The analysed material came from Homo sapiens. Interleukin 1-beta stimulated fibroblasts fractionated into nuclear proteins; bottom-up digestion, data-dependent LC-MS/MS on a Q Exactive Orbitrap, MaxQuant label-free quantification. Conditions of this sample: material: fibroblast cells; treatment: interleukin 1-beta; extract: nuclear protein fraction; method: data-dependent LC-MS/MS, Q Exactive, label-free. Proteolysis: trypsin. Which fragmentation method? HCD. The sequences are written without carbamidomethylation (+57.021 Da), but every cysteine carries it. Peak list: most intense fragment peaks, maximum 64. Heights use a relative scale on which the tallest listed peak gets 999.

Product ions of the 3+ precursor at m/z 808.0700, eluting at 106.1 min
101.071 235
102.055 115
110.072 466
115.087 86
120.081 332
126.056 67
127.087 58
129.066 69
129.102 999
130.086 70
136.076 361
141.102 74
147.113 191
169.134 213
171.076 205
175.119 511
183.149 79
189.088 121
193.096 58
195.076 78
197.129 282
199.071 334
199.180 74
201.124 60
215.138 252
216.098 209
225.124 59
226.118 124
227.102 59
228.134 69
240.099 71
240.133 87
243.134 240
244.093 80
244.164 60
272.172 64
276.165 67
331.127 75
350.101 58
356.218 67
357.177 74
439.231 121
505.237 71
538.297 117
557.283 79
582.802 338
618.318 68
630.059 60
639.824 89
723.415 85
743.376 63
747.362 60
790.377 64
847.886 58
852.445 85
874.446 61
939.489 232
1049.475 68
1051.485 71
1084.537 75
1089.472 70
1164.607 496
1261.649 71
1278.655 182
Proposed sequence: DTQSNELIEINPQSEGKVYTR picked at isotope +1
P(correct): 90%
Other contenders: none found
Elemental formula: C102H165N29O39
Calculated mass: 2420.1819 Da
Organism: Homo sapiens
Precursor neutral mass: 2421.188 Da (M+1 peak)
Order not fixed by the main ion series: D1-I10, P12-Q13, S14-E15, G16-K17
Labelled peaks: y1 at 175.119; y10 at 1164.607; imm Y at 136.076; y10 2+ at 582.802; b2-H2O at 199.071; imm Q at 101.071; y8 at 939.489; y11 at 1278.655; a2 at 189.088; y3 at 439.231; y4 at 538.297; imm E at 102.055; y11 2+ at 639.824; y6 at 723.415; int(SNE) at 331.127; int(NEL) at 357.177; int(ELI) at 356.218; y2 at 276.165